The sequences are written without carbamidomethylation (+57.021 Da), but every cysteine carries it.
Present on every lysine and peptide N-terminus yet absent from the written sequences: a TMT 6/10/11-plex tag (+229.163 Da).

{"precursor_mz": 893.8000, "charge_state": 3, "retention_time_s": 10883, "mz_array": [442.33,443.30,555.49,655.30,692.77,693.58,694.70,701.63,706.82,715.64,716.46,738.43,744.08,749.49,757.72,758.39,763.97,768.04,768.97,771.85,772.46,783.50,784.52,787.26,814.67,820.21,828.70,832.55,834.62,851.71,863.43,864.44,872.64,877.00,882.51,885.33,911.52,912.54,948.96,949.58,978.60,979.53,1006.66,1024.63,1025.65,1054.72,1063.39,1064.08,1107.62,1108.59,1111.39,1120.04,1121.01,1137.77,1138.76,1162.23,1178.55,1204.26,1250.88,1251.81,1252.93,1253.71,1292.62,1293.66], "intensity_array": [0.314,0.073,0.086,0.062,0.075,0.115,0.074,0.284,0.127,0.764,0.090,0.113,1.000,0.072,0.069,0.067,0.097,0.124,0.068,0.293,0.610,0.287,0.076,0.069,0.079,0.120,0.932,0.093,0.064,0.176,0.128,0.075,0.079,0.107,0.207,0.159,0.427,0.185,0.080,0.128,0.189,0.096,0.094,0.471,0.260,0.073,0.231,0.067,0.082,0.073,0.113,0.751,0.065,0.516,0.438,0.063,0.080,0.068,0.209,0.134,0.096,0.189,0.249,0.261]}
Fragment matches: {"y4": 442.33, "y4 isotope": 443.30, "y5": 555.49, "b10^2+": 715.64, "b11^2+": 771.85, "y7": 783.50, "y7 isotope": 784.52, "y14^2+": 787.26, "b12^2+": 828.70, "y15^2+": 851.71, "b5": 863.43, "b5 isotope": 864.44, "b13^2+": 885.33, "y8": 911.52, "y8 isotope": 912.54, "b14^2+": 948.96, "b6": 978.60, "b6 isotope": 979.53, "y9": 1024.63, "y9 isotope": 1025.65, "b16^2+": 1063.39, "b7": 1107.62, "b7 isotope": 1108.59, "b17^2+": 1120.04, "y10": 1137.77, "y10 isotope": 1138.76, "b8": 1178.55, "y11": 1250.88, "y11 isotope": 1251.81, "b9": 1292.62}
Leading candidate: QWGFDDEANHLLLQNNLPAVR (0.99)
Modifications: only the fixed ones
Elemental formula: C117[13C]4H184N33[15N]O35
Error: +0.5 ppm
Intensity explained: 61%
Bond coverage: 12 of 20
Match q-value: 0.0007
Organism: Homo sapiens
Observed mass: 2678.378 Da
Peptide ends: one end was not made by the enzyme
Order not shown by the fragments: Q1-D5, P18-R21

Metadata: The origin of the sample is Homo sapiens. Sample details: run type: fraction series; strain: Jurkat; material: cells; health: T-cell acute lymphoblastic leukemia cell line; time: 4 hours; tmt channels: vehicle (DMSO) x3, ALV1 1 µM, ALV2 1 µM; fraction: 13. The protein sample was treated with trypsin for digestion. For these measurements the instrument was Orbitrap Fusion Lumos and fragmentation was done by CID. Fragment tolerance: 0.5 m/z.